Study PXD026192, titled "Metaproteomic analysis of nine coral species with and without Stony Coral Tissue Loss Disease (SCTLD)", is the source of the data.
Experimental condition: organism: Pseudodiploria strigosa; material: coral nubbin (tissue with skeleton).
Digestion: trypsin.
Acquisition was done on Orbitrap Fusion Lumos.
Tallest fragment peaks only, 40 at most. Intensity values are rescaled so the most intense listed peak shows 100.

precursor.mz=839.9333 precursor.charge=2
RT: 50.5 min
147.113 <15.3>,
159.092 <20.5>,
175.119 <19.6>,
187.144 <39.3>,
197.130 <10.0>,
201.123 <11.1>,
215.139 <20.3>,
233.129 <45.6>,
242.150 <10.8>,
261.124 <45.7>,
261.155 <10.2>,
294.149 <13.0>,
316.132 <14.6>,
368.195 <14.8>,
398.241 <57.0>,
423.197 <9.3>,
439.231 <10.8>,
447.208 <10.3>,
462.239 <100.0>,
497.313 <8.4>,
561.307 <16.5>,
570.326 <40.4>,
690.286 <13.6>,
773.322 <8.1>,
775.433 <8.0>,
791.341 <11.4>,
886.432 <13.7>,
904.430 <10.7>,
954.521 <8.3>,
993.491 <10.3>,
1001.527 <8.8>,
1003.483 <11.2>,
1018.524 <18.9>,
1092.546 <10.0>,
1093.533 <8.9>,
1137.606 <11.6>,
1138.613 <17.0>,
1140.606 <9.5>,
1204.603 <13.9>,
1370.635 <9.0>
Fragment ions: 147.113: y1 | 159.092: immonium W | 187.144: a2 | 197.130: b2-H2O | 215.139: b2 | 294.149: y2 | 316.132: internal PAM[+15.9949] | 398.241: y4-CH4SO | 462.239: y4 | 561.307: y5 | 690.286: internal PYWNE | 775.433: y7 | 791.341: internal PYWNET | 954.521: y9-CH4SO | 1018.524: y9 | 1140.606: y10-CH4SO | 1204.603: y10
First choice: TLPYWNETIVPAM[+15.9949]K
Assignment confidence: 0.99
Not ruled out: nothing close
PTMs: oxidation on M13
Elemental formula: C78H119N17O22S
Calculated monoisotopic mass: 1677.8436 Da
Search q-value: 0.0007
Stretches of unproven order: T1-L2, P3-Y4, N6-E7, T8-I9, P11-A12